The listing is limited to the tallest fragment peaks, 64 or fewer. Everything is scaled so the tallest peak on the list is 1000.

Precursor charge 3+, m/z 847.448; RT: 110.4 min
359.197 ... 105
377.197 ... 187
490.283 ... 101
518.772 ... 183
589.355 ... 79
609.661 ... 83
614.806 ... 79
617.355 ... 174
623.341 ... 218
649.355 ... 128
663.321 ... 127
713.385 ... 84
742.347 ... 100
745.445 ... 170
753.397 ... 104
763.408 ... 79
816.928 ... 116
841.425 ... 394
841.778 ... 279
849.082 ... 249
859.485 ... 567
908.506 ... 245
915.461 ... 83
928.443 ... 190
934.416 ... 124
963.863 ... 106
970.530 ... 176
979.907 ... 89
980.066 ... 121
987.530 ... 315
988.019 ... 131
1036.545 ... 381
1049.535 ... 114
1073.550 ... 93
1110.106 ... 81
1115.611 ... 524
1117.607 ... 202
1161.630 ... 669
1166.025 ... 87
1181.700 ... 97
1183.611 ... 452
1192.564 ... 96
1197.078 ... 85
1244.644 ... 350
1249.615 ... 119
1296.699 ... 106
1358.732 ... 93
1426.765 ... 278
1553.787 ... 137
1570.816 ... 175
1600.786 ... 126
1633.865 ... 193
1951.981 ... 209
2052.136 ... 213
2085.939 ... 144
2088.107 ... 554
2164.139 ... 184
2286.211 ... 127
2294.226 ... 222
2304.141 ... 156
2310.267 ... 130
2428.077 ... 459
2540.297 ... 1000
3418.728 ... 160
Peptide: FASFIDKVQFLEQQNK[Formyl]VLETK [90%]
Modifications: formylation on K16; Theoretical neutral mass: 2539.3322 Da; Backbone bonds with an ion: 14 of 20; Organism: Homo sapiens; Observed mass: 2539.322 Da; Residues the ladder does not order: F1-A2, S3-F4, D6-V8, E19-K21
Marked peaks: 359.197 is y3-H2O; 377.197 is y3; 490.283 is y4; 518.772 is b9++; 589.355 is y5; 663.321 is b6-H2O; 713.385 is b12++; 745.445 is y6; 816.928 is y13++; 841.425 is b14++; 841.778 is precursor-NH3+++; 859.485 is y7; 970.530 is y8-NH3; 987.530 is y8; 988.019 is y16++; 1036.545 is b9; 1073.550 is b18-H2O++; 1115.611 is y9; 1161.630 is y19++; 1183.611 is b10; 1244.644 is y10; 1296.699 is b11; 1553.787 is b13; 1951.981 is b16; 2088.107 is y17; 2164.139 is b18

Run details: The sample material stems from Homo sapiens. Conditions of this sample: material: esophageal biopsy. Enzyme: trypsin. Measurements were performed with timsTOF Pro 2 as the instrument.